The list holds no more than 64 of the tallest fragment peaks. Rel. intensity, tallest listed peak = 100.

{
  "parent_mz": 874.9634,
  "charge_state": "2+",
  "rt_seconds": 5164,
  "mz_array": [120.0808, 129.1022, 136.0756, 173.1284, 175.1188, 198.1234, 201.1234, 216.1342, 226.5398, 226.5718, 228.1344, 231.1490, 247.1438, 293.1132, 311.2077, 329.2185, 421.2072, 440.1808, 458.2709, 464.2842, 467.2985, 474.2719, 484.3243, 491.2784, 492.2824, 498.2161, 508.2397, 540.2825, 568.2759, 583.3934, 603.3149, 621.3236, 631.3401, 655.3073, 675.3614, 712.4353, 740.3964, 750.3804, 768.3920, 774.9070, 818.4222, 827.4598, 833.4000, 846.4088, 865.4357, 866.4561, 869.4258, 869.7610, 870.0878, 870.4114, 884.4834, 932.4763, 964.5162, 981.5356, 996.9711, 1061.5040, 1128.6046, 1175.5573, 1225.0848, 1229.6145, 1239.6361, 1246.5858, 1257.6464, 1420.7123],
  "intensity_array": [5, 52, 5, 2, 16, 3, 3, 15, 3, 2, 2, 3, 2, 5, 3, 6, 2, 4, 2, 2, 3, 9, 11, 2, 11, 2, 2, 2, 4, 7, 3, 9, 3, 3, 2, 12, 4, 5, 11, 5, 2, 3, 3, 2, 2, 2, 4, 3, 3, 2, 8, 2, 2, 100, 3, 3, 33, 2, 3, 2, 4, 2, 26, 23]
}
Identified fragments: 175.1188 -> y(1) +R | 484.3243 -> y(4) +PVI | 583.3934 -> y(5) +V | 712.4353 -> y(6) +E | 827.4598 -> y(7) +D | 884.4834 -> y(8) +G | 981.5356 -> y(9) +P | 1128.6046 -> y(10) +F | 1257.6464 -> y(11) +E | 1420.7123 -> y(12) +Y | 774.9070 -> y(13)²⁺ +K | 818.4222 -> y(14)²⁺ +S | 201.1234 -> b(2) +LS | 329.2185 -> b(3) +K | 492.2824 -> b(4) +Y | 621.3236 -> b(5) +E | 768.3920 -> b(6) +F | 467.2985 -> y(4)-NH3 | 964.5162 -> y(9)-NH3 | 1239.6361 -> y(11)-H2O | 311.2077 -> b(3)-H2O | 474.2719 -> b(4)-H2O | 603.3149 -> b(5)-H2O | 750.3804 -> b(6)-H2O | 173.1284 -> a(2) | 464.2842 -> a(4) | 740.3964 -> a(6) | 866.4561 -> parent-NH3²⁺ | 198.1234 -> SK-H2O internal | 216.1342 -> SK internal | 293.1132 -> YE internal | 421.2072 -> KYE internal | 440.1808 -> YEF internal | 498.2161 -> PGDEV internal | 508.2397 -> SKYE internal | 568.2759 -> KYEF internal | 120.0808 -> imm F | 136.0756 -> imm Y
Putative IDs:
  LSKYEFPGDEVPVIR: 0.99
Formula: C81H125N19O24; Calculated mass: 1747.9145 Da; Bond coverage: 12 of 14; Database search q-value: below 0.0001; From protein: Elongation factor Tu (tuf, H9UD99); Organism: Fervidobacterium pennivorans; Measured neutral mass: 1747.912 Da; Termini: one end was not made by the enzyme; Residues whose order the peaks leave open: P12-I14

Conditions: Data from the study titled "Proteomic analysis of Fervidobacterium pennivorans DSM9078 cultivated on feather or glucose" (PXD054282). Material from Fervidobacterium pennivorans DSM 9078 was analysed. Experimental condition: strain: DSM 9078; genome: CP003260. The peptides come from proteins digested with trypsin. For these measurements the instrument was Orbitrap Exploris 480.